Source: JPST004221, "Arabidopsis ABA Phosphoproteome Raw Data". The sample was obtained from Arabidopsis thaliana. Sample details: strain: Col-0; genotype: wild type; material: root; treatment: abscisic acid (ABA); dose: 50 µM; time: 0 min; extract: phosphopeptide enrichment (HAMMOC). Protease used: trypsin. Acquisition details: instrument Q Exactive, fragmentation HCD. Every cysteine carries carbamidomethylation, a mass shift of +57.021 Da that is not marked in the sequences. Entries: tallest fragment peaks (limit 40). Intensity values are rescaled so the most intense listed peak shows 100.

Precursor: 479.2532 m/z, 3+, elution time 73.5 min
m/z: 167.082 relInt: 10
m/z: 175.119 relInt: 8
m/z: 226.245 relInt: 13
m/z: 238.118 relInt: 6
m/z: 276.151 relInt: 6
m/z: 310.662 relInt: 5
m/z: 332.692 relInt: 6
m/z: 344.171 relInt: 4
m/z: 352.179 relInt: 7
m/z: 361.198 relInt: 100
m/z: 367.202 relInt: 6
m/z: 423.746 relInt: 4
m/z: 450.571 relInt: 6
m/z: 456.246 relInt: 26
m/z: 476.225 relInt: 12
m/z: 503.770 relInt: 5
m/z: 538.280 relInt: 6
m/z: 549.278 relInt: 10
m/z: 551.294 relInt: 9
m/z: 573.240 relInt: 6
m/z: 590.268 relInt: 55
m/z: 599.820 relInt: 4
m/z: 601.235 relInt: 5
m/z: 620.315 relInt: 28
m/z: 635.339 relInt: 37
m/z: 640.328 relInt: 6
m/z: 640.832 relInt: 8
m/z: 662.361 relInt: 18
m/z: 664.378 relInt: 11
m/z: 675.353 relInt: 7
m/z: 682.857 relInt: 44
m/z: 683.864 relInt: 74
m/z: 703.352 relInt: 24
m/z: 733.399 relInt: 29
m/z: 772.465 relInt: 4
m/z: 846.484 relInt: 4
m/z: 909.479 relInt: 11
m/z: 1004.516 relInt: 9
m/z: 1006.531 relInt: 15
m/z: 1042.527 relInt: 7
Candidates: {"S[Dehydrated]PARPEILNDWR": 0.90}
Theoretical neutral mass: 1434.7368 Da | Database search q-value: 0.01 | Neutral mass: 1434.738 Da | Order not shown by the fragments: P5-E6
Peak assignments:
167.08,b_2
175.12,y_1
238.12,b_3
310.66,b_6++
344.17,y_2-NH3
352.18,y_5++
361.20,y_2
367.20,b_7++
423.75,b_8++
456.25,y_11+++
476.23,y_3
538.28,b_10++
551.29,int(PARPE)
573.24,y_4-NH3
590.27,y_4
599.82,y_9++
620.32,b_6
635.34,y_10++
664.38,int(PARPEI)
675.35,y_11-NH3++
683.86,y_11++
703.35,y_5
733.40,b_7
846.48,b_8
1042.53,y_8